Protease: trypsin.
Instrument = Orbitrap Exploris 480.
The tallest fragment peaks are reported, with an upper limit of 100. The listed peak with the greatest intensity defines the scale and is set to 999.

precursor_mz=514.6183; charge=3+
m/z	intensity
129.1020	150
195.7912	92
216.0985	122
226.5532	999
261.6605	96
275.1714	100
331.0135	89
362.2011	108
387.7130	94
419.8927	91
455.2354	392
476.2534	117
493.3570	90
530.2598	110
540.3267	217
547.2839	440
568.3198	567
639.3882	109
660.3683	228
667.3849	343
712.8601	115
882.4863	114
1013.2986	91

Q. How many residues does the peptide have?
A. A total of 14 residues.

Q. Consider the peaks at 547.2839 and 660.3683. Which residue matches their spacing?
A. The difference is 113.0844, which corresponds to leucine or isoleucine (L/I), residue mass 113.0841.

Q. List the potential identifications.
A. RPNSIVNTLANSQK
Confidence: almost certain

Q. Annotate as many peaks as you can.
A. y2 (275.17) | y3 (362.20) | y5 (547.28) | y6 (660.37) | b4 (455.24) | b5 (568.32) | b6 (667.38) | b8 (882.49) | y1-H2O (129.10) | y5-NH3 (530.26) | a5 (540.33) | int(NT) (216.10)

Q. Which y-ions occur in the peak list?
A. y2, y3, y5 and y6.

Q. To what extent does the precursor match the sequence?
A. The theoretical m/z is 514.6180, which gives an error of +0.6 ppm.